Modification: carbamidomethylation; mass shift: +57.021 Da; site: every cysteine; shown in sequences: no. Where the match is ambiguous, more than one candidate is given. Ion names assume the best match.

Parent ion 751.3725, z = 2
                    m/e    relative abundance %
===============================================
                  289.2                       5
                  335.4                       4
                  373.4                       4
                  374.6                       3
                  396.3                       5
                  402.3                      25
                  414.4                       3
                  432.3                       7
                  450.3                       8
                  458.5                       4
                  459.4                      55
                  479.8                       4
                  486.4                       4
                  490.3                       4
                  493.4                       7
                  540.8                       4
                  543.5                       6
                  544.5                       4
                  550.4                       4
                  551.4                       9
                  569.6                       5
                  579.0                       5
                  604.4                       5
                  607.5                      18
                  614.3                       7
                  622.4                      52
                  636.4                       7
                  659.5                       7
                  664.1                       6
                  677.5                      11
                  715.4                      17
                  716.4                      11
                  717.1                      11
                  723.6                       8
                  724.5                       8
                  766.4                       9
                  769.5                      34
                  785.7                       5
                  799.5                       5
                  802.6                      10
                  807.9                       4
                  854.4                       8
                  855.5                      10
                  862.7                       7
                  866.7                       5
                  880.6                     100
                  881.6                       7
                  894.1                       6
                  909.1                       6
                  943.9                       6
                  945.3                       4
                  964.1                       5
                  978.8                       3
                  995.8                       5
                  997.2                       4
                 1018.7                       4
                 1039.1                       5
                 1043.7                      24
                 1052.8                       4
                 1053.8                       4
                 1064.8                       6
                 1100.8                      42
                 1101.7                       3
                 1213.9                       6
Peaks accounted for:
* 335.4 = y3
* 450.3 = y4
* 636.4 = y5
* 880.6 = y7
* 1043.7 = y8
* 1100.8 = y9
* 607.5 = y10(2+)
* 664.1 = y11(2+)
* 289.2 = b2
* 402.3 = b3
* 459.4 = b4
* 622.4 = b5
* 769.5 = b6
* 866.7 = b7
* 1052.8 = b8
* 432.3 = y4-18
* 715.4 = y6-18
* 604.4 = b5-18
* 881.6 = y7 M+1
* 1053.8 = b8 M+1
* 1101.7 = y9 M+1
First choice: [Formyl]-FLLGYFPWDSTK, probability 90%
Mods: formylation on the N-terminus
Calculated monoisotopic mass: 1500.7289 Da
Explained intensity: 63%
Backbone bonds with an ion: 9 of 11
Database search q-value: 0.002
Protein match: TBC1 domain family member 15 (TBC1D15, Q8TC07)
Position in protein: 358-369
Protein's organism: Homo sapiens
Precursor neutral mass: 1500.730 Da
Residues the ladder does not order: S10-K12

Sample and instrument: Material from Homo sapiens was analysed. BioID proximity biotinylation was used to map the in-cell neighbours of the invadopodia protein Tks5 in MDA-MB-231 breast cancer cells seeded on gelatin. Biotinylated proteins captured from cells expressing full-length Tks5-BirA*, PX-domain-deleted Tks5-BirA* (short form, not localized to invadopodia) or BirA* alone were compared by label-free quantification, with biological duplicates each injected three times. The sample: strain: MDA-MB-231; material: cells; extract: avidin pulldown of biotinylated proteins. Protein digestion was performed with trypsin. The spectra were recorded on LTQ Orbitrap Velos. Fragment tolerance: 0.5 m/z.